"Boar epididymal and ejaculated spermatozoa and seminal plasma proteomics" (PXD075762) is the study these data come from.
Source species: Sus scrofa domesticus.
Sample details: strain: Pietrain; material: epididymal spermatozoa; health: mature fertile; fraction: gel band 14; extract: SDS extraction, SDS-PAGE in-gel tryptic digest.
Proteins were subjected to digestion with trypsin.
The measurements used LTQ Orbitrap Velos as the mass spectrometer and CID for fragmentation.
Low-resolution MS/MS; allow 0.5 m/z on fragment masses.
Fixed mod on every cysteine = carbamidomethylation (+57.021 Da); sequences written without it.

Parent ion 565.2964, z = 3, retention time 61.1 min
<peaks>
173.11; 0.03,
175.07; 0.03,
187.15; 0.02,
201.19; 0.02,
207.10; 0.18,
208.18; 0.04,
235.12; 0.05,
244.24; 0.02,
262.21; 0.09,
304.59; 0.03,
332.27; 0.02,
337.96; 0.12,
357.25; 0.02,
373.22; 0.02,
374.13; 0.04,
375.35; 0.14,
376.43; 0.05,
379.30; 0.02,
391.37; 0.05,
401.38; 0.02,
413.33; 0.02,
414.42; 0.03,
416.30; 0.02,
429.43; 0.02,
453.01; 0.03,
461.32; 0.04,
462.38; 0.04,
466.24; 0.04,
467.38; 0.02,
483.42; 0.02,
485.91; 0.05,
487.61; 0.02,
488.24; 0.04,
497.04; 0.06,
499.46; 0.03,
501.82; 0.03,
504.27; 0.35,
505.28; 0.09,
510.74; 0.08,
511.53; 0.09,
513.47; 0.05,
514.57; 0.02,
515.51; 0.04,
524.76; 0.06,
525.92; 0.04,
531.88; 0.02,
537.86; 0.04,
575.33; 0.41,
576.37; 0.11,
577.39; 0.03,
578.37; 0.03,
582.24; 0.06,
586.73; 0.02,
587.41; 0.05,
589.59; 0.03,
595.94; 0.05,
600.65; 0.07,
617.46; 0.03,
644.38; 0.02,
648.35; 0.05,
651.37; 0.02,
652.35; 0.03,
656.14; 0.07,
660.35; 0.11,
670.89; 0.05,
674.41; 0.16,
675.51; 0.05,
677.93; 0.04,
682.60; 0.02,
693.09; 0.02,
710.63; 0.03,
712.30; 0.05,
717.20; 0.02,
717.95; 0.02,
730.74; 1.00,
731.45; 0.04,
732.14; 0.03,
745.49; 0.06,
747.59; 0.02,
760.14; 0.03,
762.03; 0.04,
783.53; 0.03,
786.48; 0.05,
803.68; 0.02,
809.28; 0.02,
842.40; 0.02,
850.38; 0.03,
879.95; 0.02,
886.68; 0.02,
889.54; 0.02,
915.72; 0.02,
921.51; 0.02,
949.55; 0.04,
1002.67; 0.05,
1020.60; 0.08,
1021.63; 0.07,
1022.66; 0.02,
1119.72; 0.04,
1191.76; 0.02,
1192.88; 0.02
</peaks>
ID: SFN(deam)GSLKDVAVAELSR
Certainty: probable, 95%
Elemental formula: C73H120N20O26
Theoretical neutral mass: 1692.8683 Da
Error: -0.5 ppm
Bonds covered: 9 of 15
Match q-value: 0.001
Precursor neutral mass: 1692.867 Da
Order not shown by the fragments: S1-F2, N3-G4, S5-D8, S15-R16
Peak assignments:
- 207.10: a2
- 235.12: b2
- 262.21: y2
- 337.96: y6++
- 375.35: y3
- 504.27: y4
- 505.28: y4 isotope
- 510.74: b10++
- 575.33: y5
- 576.37: y5 isotope
- 595.94: b12++
- 644.38: y12++
- 660.35: b13++
- 674.41: y6
- 675.51: y6 isotope
- 730.74: y14++
- 745.49: y7
- 850.38: b8
- 949.55: b9
- 1020.60: b10
- 1119.72: b11